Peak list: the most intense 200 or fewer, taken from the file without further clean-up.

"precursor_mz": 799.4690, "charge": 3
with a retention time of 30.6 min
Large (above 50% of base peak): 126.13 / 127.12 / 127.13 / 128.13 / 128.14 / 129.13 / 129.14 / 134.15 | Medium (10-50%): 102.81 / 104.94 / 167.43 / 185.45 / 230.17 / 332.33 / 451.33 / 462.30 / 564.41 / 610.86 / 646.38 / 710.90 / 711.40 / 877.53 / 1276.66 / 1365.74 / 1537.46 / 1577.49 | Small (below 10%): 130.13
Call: (+304.21)-K(+304.21)GEPAEAEVPSEIK(+304.21)
Estimated confidence: confident
Other contenders: none in contention
Modifications: a TMTpro tag on the N-terminus, a TMTpro tag on K1 and a TMTpro tag on K14
Formula: C88[13C]21H181N19[15N]6O33
Calculated mass: 2395.3780 Da
Precursor error: +3.0 ppm
Intensity explained: 88%
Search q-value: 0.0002
Precursor neutral mass: 2395.385 Da
Residues the ladder does not order: K1-E3, P4-E6, P10-E12
What each peak is: reporter 128.14; reporter 127.12; reporter 134.15; reporter 126.13; reporter 127.13; reporter 129.14; reporter 129.13; reporter 128.13; y5+ 877.53; y1+ 451.33; b8++ 710.90; b3++ 462.30; b8++ iso1 711.40; y2+ 564.41; b7++ 646.38; b6++ 610.86; reporter 130.13

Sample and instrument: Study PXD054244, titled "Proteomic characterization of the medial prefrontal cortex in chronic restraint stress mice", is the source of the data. The sample originates from Mus musculus. Experimental condition: material: medial prefrontal cortex. The proteins had been digested by trypsin. Acquisition was done on Orbitrap Fusion Lumos.